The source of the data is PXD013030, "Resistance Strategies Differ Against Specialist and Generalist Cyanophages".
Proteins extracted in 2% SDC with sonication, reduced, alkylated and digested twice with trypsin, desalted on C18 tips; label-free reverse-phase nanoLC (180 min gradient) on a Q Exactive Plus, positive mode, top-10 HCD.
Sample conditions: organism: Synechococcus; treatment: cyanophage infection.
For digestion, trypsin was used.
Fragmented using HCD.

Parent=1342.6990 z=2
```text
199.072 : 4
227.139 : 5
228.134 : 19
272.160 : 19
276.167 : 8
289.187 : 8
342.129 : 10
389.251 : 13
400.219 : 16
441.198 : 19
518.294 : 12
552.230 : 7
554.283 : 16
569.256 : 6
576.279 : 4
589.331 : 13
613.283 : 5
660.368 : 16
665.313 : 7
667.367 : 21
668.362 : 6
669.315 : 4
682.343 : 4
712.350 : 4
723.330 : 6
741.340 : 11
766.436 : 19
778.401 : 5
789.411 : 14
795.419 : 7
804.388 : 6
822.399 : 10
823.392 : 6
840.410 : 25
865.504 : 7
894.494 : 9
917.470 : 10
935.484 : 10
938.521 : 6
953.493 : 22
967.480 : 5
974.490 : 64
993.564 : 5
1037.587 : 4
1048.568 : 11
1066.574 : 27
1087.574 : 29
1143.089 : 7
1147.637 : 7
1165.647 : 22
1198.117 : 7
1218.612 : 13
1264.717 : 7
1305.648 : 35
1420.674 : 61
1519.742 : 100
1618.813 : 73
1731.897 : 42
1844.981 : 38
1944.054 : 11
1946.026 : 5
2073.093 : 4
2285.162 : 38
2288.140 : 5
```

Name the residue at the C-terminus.
R = arginine.

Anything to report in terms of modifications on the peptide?
No modification to report.

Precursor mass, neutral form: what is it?
Using (m/z − 1.00728) × 2, the mass is 2683.383 Da.

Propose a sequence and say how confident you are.
TAVQPDEVLLVVDSMIGQEAAELTR (confident)

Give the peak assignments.
228.13 int VQ | 272.16 b3 | 276.17 y2 | 342.13 int PDE | 389.25 y3 | 400.22 b4 | 441.20 int PDEV | 518.29 y4 | 554.28 int PDEVL | 589.33 y5 | 660.37 y6 | 667.37 int PDEVLL | 723.33 b7-18 | 741.34 b7 | 789.41 y7 | 822.40 b8-18 | 840.41 b8 | 917.47 y8 | 935.48 b9-18 | 953.49 b9 | 974.49 y9 | 1048.57 b10-18 | 1066.57 b10 | 1087.57 y10 | 1143.09 y21^2 | 1147.64 b11-18 | 1165.65 b11 | 1198.12 y22-18^2 | 1218.61 y11 | 1264.72 b12 | 1305.65 y12 | 1420.67 y13 | 1519.74 y14 | 1618.81 y15 | 1731.90 y16 | 1844.98 y17 | 1944.05 y18 | 2073.09 y19 | 2285.16 y21

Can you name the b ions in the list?
b3, b4, b7, b8, b9, b10, b11 and b12.

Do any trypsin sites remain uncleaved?
There are none.